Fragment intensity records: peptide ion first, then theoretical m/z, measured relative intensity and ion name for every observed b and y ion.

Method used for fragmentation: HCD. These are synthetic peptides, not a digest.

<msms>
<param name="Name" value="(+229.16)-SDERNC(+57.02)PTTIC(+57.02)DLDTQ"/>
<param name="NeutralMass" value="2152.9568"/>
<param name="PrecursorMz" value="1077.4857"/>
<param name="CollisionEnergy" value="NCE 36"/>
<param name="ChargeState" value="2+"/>
<moz>147.076 248.124 317.202 432.229 561.272 595.277 645.801 702.343 717.373 782.358 839.872 896.414 953.927 991.446 1290.595 1403.679 1678.736</moz>
<height>22.00 14.00 5.00 41.99 7.00 9.00 23.00 9.00 4.00 12.00 100.00 8.00 43.99 3.00 4.00 3.00 5.00</height>
<label>"y_1" "y_2" "b_1" "b_2" "b_3" "b_8++" "b_9++" "b_10++" "b_4" "b_11++" "b_12++" "b_13++" "b_14++" "b_6" "b_9" "b_10" "b_12"</label>
</msms>

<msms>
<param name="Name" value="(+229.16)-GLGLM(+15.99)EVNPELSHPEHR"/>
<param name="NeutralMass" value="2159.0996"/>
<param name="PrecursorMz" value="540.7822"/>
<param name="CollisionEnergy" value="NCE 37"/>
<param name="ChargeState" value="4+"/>
<moz>175.119 269.640 287.192 312.178 338.170 367.853 381.686 400.276 438.228 457.297 502.749 538.273 551.275 570.381 608.297 657.831 675.332 717.417 722.352 762.364 846.459 875.448 1004.491 1101.544 1215.587</moz>
<height>20.00 5.00 4.00 23.00 6.00 4.00 3.00 10.00 7.00 64.99 5.00 68.02 41.99 100.00 14.00 3.00 18.01 18.01 2.00 29.00 26.00 21.00 7.00 9.00 2.00</height>
<label>"y_1" "y_4++" "b_1" "y_2" "y_5++" "y_9+++" "y_6++" "b_2" "y_7++" "b_3" "y_8++" "y_4" "y_9++" "b_4" "y_10++" "y_11++" "y_5" "b_5" "y_12++" "y_6" "b_6" "y_7" "y_8" "y_9" "y_10"</label>
</msms>

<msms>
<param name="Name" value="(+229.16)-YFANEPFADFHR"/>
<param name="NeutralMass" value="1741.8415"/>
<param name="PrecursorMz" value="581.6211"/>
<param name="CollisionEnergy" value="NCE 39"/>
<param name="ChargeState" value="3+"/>
<moz>175.119 230.127 312.178 393.234 396.693 445.219 459.246 540.302 574.273 611.339 645.310 725.382 792.379 854.425 889.432 1018.474</moz>
<height>45.00 3.00 13.00 56.98 4.00 11.00 79.00 97.02 31.01 85.99 71.00 100.00 62.01 54.00 70.02 2.00</height>
<label>"y_1" "y_3++" "y_2" "b_1" "y_6++" "y_7++" "y_3" "b_2" "y_4" "b_3" "y_5" "b_4" "y_6" "b_5" "y_7" "y_8"</label>
</msms>

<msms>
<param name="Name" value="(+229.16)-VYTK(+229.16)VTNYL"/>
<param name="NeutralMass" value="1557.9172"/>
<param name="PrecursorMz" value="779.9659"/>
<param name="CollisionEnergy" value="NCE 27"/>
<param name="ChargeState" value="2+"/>
<moz>295.165 329.239 475.807 492.302 510.256 525.342 575.865 593.350 632.887 714.419 950.608 966.582 1049.676 1067.630 1150.724 1230.693</moz>
<height>4.00 42.99 13.00 14.00 2.00 33.01 34.01 6.00 68.99 100.00 3.00 4.00 3.00 6.00 2.00 18.01</height>
<label>"y_2" "b_1" "b_4++" "b_2" "y_4" "b_5++" "b_6++" "b_3" "b_7++" "b_8++" "b_4" "y_6" "b_5" "y_7" "b_6" "y_8"</label>
</msms>

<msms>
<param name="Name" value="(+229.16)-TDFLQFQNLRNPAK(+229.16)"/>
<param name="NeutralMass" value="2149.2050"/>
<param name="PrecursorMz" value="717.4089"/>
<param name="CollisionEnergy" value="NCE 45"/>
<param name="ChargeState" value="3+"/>
<moz>272.686 331.218 376.276 407.758 446.245 447.313 544.366 593.313 658.409 658.885 706.397 834.456 852.991 981.524 1109.583 1169.695 1223.626 1316.764</moz>
<height>4.00 16.00 66.99 3.00 100.00 15.00 54.98 73.00 20.00 3.00 46.00 60.99 5.00 15.00 8.00 4.00 7.00 6.00</height>
<label>"y_3++" "b_1" "y_1" "y_5++" "b_2" "y_2" "y_3" "b_3" "y_4" "y_9++" "b_4" "b_5" "y_12++" "b_6" "b_7" "y_8" "b_8" "y_9"</label>
</msms>

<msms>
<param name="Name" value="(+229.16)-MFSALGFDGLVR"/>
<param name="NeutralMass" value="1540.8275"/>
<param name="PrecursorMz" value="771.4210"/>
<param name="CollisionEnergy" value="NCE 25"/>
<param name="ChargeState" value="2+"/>
<moz>175.119 274.187 361.211 444.293 508.279 559.320 595.311 666.348 706.388 763.410 779.432 836.454 876.494 947.531 983.522 1034.563 1098.549 1155.571 1181.631 1268.655 1367.723</moz>
<height>22.00 2.00 25.00 100.00 12.00 2.00 7.00 9.00 2.00 18.01 13.00 5.00 7.00 4.00 2.00 7.00 37.01 5.00 10.00 4.00 3.00</height>
<label>"y_1" "y_2" "b_1" "y_4" "b_2" "y_5" "b_3" "b_4" "y_6" "y_7" "b_5" "b_6" "y_8" "y_9" "b_7" "y_10" "b_8" "b_9" "y_11" "b_10" "b_11"</label>
</msms>

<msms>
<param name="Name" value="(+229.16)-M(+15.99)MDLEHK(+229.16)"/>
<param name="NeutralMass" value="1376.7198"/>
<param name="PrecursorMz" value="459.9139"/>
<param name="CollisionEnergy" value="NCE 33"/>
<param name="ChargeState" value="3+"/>
<moz>257.171 321.692 376.276 377.206 378.234 435.748 501.268 501.733 508.246 513.335 623.273 642.377 736.357 865.400</moz>
<height>100.00 10.00 71.00 6.00 21.00 3.00 3.00 2.00 4.00 48.00 34.01 11.00 14.00 11.00</height>
<label>"y_2++" "y_3++" "y_1" "b_1" "y_4++" "y_5++" "y_6++" "b_6++" "b_2" "y_2" "b_3" "y_3" "b_4" "b_5"</label>
</msms>